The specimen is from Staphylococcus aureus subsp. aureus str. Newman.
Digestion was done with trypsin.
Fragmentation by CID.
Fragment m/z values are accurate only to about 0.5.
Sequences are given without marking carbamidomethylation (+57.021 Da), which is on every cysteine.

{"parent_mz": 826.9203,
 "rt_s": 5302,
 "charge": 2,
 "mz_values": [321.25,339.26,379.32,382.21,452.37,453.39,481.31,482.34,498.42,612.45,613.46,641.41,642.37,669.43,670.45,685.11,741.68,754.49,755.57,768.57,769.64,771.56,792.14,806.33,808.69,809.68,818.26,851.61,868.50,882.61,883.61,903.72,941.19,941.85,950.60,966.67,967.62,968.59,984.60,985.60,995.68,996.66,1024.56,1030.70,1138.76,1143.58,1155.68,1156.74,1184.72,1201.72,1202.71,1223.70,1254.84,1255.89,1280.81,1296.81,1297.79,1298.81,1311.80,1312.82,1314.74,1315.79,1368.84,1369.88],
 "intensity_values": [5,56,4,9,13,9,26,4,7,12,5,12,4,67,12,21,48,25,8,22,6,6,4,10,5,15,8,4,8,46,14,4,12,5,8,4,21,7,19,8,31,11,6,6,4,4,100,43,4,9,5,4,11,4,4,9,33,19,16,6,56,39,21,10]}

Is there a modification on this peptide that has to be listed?
Yes, modified as follows: a heavy SILAC label on K16.

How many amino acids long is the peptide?
16 residues.

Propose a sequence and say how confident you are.
GNLGGVCLNVGCIPSK[+8.0142]
Confidence: 0.99

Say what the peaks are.
- y3-H2O, 321.25
- y3, 339.26
- b5-NH3, 382.21
- y4, 452.37
- b6-NH3, 481.31
- b6-NH3 M+1, 482.34
- y5, 612.45
- y5 M+1, 613.46
- b7-NH3, 641.41
- b7-NH3 M+1, 642.37
- y6, 669.43
- y6 M+1, 670.45
- y13++, 685.11
- y14++, 741.68
- b8-NH3, 754.49
- b8-NH3 M+1, 755.57
- y7, 768.57
- y7 M+1, 769.64
- b8, 771.56
- precursor-H2O++, 818.26
- b9-NH3, 868.50
- y8, 882.61
- y8 M+1, 883.61
- b10-H2O, 966.67
- b10-NH3, 967.62
- b10-NH3 M+1, 968.59
- b10, 984.60
- b10 M+1, 985.60
- y9, 995.68
- y9 M+1, 996.66
- b11-NH3, 1024.56
- y10-NH3, 1138.76
- y10, 1155.68
- y10 M+1, 1156.74
- b12-NH3, 1184.72
- b12, 1201.72
- b12 M+1, 1202.71
- y11, 1254.84
- y11 M+1, 1255.89
- b13-H2O, 1296.81
- y12, 1311.80
- y12 M+1, 1312.82
- b13, 1314.74
- b13 M+1, 1315.79
- y13, 1368.84
- y13 M+1, 1369.88

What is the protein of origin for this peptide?
Dihydrolipoyl dehydrogenase (pdhD, P0A0E8), residues 41 to 56 (not unique: other genes encoding it, 3).